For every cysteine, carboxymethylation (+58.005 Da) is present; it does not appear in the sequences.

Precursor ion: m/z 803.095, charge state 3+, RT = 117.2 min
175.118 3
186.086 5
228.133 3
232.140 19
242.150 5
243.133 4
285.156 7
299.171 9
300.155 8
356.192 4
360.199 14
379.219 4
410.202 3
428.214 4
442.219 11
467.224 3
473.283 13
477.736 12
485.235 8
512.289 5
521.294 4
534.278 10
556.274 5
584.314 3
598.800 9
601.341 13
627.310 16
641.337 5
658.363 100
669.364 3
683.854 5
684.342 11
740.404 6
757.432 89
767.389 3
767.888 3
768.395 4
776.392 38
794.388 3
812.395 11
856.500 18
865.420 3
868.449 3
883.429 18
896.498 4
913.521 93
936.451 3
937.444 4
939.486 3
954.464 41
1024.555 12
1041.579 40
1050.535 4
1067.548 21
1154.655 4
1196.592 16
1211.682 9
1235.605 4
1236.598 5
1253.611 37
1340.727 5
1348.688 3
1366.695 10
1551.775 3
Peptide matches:
* VGAAGEAQQAALEGLQGVVGQLQGR (98%)
Mods: none; Chemical formula: C101H171N33O35; Theoretical neutral mass: 2406.2615 Da; Explained intensity: 83%; Cleavages seen: 21 of 24; Neutral mass: 2406.263 Da; Order not fixed by the main ion series: V1-A3
Peaks accounted for: y1 = 175.118 | internal QG = 186.086 | b3 = 228.133 | y2 = 232.140 | internal LQ = 242.150 | internal LE = 243.133 | internal QGV = 285.156 | b4 = 299.171 | internal LEG = 300.155 | b5 = 356.192 | y3 = 360.199 | y7++ = 379.219 | internal EGLQ = 428.214 | b6-H2O = 467.224 | y4 = 473.283 | b6 = 485.235 | y10++ = 521.294 | b7 = 556.274 | y5-NH3 = 584.314 | y5 = 601.341 | y6-NH3 = 641.337 | y6 = 658.363 | y7-NH3 = 740.404 | y7 = 757.432 | b9 = 812.395 | y8 = 856.500 | b10-H2O = 865.420 | b10 = 883.429 | y9-NH3 = 896.498 | y9 = 913.521 | b11-H2O = 936.451 | b11-NH3 = 937.444 | b11 = 954.464 | y10-NH3 = 1024.555 | y10 = 1041.579 | b12 = 1067.548 | y11 = 1154.655 | b13 = 1196.592 | y12 = 1211.682 | b14-H2O = 1235.605 | b14-H2O isotope = 1236.598 | b14 = 1253.611 | y13 = 1340.727 | b15-H2O = 1348.688 | b15 = 1366.695 | b17 = 1551.775

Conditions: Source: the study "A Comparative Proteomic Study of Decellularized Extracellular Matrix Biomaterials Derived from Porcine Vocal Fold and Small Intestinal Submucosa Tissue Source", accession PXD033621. The analysed material came from Sus scrofa. The sample: material: small intestinal submucosa; treatment: decellularized (commercial). Proteolysis was carried out with trypsin. The instrument was Orbitrap Fusion.